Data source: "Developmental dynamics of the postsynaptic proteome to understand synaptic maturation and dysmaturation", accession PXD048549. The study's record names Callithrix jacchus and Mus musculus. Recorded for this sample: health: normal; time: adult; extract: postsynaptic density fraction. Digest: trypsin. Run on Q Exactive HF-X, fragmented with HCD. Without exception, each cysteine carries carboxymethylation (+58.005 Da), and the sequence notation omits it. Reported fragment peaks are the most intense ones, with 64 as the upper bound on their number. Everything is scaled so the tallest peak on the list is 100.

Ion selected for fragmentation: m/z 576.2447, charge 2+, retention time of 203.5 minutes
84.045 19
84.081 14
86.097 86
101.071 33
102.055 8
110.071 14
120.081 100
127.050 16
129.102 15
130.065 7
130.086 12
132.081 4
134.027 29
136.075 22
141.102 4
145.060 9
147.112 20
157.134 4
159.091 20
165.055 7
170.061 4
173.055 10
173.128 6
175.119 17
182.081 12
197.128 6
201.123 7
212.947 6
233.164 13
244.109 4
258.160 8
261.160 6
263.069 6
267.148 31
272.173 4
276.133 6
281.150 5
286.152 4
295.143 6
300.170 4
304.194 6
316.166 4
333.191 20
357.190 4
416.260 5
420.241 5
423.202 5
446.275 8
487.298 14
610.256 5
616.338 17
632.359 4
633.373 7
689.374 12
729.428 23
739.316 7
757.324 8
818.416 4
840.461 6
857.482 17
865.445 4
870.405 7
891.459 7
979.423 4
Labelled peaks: 147.112 = y1+; 333.191 = y2+; 446.275 = y3+; 632.359 = y4+; 689.374 = y5+; 818.416 = y6+; 979.423 = y7+; 173.055 = b2+; 129.102 = y1-H2O+; 130.086 = y1-NH3+; 316.166 = y2-NH3+; 145.060 = a2+; 357.190 = internal GWL; 84.045 = Imm-E-H2O; 84.081 = Imm-K-NH3; 86.097 = Imm-L/I; 102.055 = Imm-E; 159.091 = Imm-W
Sequences that fit:
* GDCEGWLWK - near certain
Modifications: only the fixed ones | Chemical formula: C52H70N12O16S | Backbone bonds with an ion: 7 of 8 | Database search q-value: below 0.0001